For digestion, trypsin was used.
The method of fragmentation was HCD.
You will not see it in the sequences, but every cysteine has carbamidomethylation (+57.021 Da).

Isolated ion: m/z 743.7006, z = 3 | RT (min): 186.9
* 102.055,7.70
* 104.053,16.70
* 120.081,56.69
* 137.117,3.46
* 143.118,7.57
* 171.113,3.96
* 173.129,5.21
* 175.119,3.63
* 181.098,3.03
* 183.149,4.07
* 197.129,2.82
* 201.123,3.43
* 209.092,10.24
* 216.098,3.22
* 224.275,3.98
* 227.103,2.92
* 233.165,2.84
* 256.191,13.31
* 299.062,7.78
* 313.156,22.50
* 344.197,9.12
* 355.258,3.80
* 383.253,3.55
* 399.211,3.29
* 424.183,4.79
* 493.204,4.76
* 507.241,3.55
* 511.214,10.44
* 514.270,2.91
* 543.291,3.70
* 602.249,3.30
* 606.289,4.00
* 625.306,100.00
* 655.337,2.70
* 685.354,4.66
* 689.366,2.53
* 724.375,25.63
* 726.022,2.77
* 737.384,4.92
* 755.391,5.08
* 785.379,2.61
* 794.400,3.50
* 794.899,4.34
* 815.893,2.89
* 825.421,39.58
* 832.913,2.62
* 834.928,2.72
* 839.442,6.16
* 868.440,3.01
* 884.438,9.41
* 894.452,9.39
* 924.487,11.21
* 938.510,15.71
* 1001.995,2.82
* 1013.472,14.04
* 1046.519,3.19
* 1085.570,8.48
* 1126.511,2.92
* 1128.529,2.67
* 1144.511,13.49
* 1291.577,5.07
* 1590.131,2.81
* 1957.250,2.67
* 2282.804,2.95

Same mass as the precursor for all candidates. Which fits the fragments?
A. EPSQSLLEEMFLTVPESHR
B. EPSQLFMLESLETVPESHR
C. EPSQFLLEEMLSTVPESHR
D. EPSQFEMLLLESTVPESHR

A

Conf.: 0.99
Labelled peaks:
102.055  a1
104.053  Imm-M
120.081  Imm-F
173.129  int(SL-CO)
175.119  y1
197.129  int(VP)
201.123  int(SL)
209.092  b2-H2O
216.098  int(SQ)
227.103  b2
313.156  y5++
399.211  y3
424.183  b4-H2O
511.214  b5-H2O
543.291  y9++
625.306  y5
724.375  y6
737.384  b7-H2O
755.391  b7
794.400  y13++
794.899  y13++ isotope
825.421  y7
884.438  b8
894.452  y15++
938.510  y8
1001.995  y17++
1013.472  b9
1085.570  y9
1126.511  b10-H2O
1144.511  b10
1291.577  b11